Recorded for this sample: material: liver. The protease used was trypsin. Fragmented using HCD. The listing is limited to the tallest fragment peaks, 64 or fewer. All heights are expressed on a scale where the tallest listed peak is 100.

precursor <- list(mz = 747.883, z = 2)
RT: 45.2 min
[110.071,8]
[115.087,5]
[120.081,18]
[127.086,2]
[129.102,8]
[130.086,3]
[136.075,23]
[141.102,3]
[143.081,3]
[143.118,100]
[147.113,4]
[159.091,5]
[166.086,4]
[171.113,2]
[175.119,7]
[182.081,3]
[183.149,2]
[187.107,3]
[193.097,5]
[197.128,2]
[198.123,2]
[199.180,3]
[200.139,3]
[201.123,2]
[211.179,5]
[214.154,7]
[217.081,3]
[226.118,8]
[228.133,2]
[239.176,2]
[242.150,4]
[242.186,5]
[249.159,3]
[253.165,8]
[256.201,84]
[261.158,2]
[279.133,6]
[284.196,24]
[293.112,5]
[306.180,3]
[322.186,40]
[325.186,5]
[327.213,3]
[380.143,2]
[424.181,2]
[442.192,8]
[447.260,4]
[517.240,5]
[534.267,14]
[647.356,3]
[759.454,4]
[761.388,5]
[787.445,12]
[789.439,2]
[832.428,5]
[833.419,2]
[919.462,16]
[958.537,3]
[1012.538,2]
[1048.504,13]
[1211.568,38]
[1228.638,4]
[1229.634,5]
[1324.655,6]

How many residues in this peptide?
Residue count: 12.

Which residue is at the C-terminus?
R = arginine.

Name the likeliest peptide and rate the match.
[Carbamidomethyl]-LLYESANIPDFR
Est. probability: 0.85
Lower-ranked matches: nothing close

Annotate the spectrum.
F immonium (120.081) | Y immonium (136.075) | a(1) (143.118) | b(1) (171.113) | y(1) (175.119) | int(NI-28) (200.139) | int(ES) (217.081) | int(NI) (228.133) | a(2) (256.201) | b(2) (284.196) | int(YE) (293.112) | y(2) (322.186) | int(NIP) (325.186) | int(YES) (380.143) | b(3) (447.260) | y(4)-17 (517.240) | y(4) (534.267) | y(5) (647.356) | y(6) (761.388) | y(7) (832.428) | y(8) (919.462) | y(9) (1048.504) | y(10) (1211.568) | y(11) (1324.655)